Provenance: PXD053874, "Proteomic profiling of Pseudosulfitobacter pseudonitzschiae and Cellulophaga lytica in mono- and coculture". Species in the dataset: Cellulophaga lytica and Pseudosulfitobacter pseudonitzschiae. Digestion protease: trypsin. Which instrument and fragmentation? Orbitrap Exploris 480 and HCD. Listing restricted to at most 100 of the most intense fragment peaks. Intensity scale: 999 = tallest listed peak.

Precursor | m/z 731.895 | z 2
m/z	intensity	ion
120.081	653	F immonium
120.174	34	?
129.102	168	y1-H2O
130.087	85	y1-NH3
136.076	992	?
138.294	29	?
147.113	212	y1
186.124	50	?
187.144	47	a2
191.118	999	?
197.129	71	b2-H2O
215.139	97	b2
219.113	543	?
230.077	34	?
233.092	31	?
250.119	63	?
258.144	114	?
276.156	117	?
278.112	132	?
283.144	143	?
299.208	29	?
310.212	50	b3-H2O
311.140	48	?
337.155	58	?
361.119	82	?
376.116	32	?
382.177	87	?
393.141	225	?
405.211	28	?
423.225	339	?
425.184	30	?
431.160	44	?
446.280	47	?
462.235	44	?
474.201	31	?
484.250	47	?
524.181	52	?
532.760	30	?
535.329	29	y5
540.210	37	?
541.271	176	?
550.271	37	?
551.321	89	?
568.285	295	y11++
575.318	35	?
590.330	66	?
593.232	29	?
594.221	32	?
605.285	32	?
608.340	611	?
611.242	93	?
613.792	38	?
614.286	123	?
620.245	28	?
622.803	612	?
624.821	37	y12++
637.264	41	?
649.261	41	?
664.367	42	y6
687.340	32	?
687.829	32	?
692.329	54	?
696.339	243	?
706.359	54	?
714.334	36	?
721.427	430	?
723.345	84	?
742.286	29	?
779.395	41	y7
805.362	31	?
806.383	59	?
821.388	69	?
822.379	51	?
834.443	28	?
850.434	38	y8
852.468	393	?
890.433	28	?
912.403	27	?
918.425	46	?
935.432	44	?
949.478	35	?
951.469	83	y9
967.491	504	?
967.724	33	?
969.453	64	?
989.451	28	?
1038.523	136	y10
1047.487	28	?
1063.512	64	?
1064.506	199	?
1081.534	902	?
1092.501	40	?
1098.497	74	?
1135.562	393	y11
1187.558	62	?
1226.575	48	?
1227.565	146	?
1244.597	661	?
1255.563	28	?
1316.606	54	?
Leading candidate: LTIPSTADEFGIAK, confident, 99%
Mods: none; Molecular formula: C66H107N15O22; Share of listed intensity explained: 18%; Bond coverage: 9 of 13; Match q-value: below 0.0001; Source protein: RagB/SusD domain-containing protein (Celly_2351, F0RGW6); Protein's organism: Cellulophaga lytica; Precursor neutral mass: 1461.775 Da
Probable co-eluting peptide: AFYNDMLGKFEK/2 at m/z 731.86, with b2 219.113, y2 276.156, b3 382.177, y3 423.225, y4 551.321, y5 608.340, b5 611.242, y6 721.427, b6 742.286, y7 852.468, y8 967.491, y9 1081.534, b10 1187.558, y10 1244.597, b11 1316.606